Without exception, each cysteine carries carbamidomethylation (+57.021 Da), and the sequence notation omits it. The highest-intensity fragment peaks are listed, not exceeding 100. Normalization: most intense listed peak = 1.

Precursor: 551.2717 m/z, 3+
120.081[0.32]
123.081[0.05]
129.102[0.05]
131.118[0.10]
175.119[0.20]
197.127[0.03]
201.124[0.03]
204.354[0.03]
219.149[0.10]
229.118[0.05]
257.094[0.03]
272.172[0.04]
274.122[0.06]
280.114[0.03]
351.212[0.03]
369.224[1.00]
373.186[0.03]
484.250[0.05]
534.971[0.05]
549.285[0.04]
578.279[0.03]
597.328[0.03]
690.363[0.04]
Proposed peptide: LCFVGLMSM[Oxidation]IDPPR
P(correct): 0.60
Runners-up: LCFVGLM[Oxidation]SMIDPPR (0.40)
The site of the modification is ambiguous.
What each peak is, taking the likeliest candidate: 175.119 y1; 272.172 y2; 369.224 y3; 484.250 y4; 274.122 b2; 690.363 b6; 351.212 y3-H2O; 201.124 internal-ID-CO; 229.118 internal-ID; 120.081 imm. F

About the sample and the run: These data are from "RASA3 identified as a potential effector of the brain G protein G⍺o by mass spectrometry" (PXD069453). Sample organism: Mus musculus. Recorded for this sample: material: whole brain lysate immunoprecipitate; treatment: anti-Gαo IP, GTPγS; dose: 100 µM nucleotide; extract: gel plug in-gel tryptic digest. The digest was prepared with trypsin. These spectra were measured on Q Exactive Plus.